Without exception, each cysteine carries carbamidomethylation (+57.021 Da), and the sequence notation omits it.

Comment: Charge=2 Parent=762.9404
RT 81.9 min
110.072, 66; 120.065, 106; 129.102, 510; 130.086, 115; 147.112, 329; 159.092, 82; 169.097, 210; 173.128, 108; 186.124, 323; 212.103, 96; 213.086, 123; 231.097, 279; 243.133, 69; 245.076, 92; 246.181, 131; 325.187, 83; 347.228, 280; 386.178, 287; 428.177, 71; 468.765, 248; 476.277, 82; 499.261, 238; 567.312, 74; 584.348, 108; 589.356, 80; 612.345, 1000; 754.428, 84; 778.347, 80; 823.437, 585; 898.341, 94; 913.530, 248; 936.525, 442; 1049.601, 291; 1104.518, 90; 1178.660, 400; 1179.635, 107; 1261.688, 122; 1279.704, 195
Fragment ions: {"y1+ +K": 147.112, "y2+ +V": 246.181, "y3+ +T": 347.228, "y4+ +E": 476.277, "y5+ +L": 589.356, "y8+ +PNL": 913.530, "b3+ +RND": 386.178, "b4+ +L": 499.261, "b5+ +I": 612.345, "b7+ +PN": 823.437, "b8+ +L": 936.525, "b8++": 468.765, "b9+ +L": 1049.601, "b10+ +E": 1178.660, "b11+ +T": 1279.704, "y1-H2O+": 129.102, "y1-NH3+": 130.086, "b11-H2O+": 1261.688, "a5+": 584.348, "precursor-NH3++": 754.428, "internal PN": 212.103, "internal ET-H2O": 213.086, "internal ET": 231.097, "internal LE": 243.133, "internal IPN": 325.187, "internal PNLLE": 567.312}
Ranked matches:
1) RNDLIPNLLETVK 99%
Theoretical neutral mass: 1523.8671 Da | Error: -0.6 ppm | Share of listed intensity explained: 82% | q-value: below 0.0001 | Observed mass: 1523.866 Da | Residues the ladder does not order: R1-D3, P6-N7

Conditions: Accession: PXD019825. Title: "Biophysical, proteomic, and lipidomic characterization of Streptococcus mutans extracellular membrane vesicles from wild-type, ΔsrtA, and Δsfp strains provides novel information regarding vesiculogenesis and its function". The sample material stems from Streptococcus mutans serotype C. The sample: material: cytoplasmic membrane; medium: Terleckyj defined medium; genotype: sfp deletion. Protease: trypsin. Spectrometer: Q Exactive HF.